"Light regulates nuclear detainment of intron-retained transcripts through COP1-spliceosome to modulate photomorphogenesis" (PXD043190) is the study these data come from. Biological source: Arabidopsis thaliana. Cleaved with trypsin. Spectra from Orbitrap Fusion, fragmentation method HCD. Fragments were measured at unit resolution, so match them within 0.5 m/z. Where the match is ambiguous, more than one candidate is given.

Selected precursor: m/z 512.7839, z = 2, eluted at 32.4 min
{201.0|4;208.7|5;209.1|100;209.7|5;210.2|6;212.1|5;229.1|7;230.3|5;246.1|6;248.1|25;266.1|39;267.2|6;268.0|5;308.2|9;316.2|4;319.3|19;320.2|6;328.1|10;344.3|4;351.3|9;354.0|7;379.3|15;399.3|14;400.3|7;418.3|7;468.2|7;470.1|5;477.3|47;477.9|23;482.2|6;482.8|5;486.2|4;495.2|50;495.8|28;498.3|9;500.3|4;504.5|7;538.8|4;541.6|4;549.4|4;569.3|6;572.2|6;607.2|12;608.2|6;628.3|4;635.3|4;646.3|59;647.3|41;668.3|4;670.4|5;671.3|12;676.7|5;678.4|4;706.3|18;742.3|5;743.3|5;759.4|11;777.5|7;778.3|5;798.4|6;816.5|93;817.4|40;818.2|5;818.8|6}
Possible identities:
  AHGLPMVATK: 99%
Chemical formula: C45H77N13O12S | Share of listed intensity explained: 58% | Measured neutral mass: 1023.553 Da | Termini: one end was not made by the enzyme
Labelled peaks: 209.1 -> b2, 816.5 -> y8, 646.3 -> y6, 477.3 -> y9 2+, 817.4 -> y8 iso1, 266.1 -> b3, 248.1 -> y2 or b3-H2O, 319.3 -> y3, 706.3 -> b7, 379.3 -> b4, 607.2 -> b6, 759.4 -> y7, 351.3 -> a4, 777.5 -> b8, 418.3 -> y4, 798.4 -> y8-H2O, 608.2 -> b6 iso1, 678.4 -> a7, 628.3 -> y6-H2O